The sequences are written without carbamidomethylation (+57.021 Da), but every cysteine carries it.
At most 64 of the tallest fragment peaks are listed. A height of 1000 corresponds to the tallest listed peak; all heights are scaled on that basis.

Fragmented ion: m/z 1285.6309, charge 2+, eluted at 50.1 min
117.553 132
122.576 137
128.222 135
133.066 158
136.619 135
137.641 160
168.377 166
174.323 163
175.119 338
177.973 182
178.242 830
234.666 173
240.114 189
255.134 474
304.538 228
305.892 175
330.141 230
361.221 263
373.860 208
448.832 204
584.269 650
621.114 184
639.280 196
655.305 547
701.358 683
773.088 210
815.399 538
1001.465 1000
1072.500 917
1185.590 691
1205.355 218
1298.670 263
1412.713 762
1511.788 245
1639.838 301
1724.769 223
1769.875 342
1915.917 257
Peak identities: 1001.465 -> y9+, 1072.500 -> y10+, 1412.713 -> y13+, 1185.590 -> y11+, 701.358 -> y6+, 584.269 -> b6+, 655.305 -> b7+, 815.399 -> y7+, 255.134 -> b2+, 175.119 -> y1+, 1639.838 -> y15+, 1298.670 -> y12+, 361.221 -> y3+, 1511.788 -> y14+, 330.141 -> TNGG internal
ID: [+26.0157]-VETNGGAFEQVNLLAGENPNESVR
Estimated probability: 90%
Modifications: an acetaldehyde adduct on the N-terminus; Intensity explained: 61%; Bonds covered: 14 of 23; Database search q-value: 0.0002

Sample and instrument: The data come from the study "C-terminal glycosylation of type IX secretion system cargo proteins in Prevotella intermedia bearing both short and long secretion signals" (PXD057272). In terms of species, the sample is from Prevotella intermedia ATCC 25611 = DSM 20706. Conditions of this sample: strain: ATCC 25611; medium: brain-heart infusion and tryptic soy broth with hemin, vitamin K and cysteine; time: 24 h growth. Protease used: trypsin. Acquisition instrument: Orbitrap Fusion Lumos.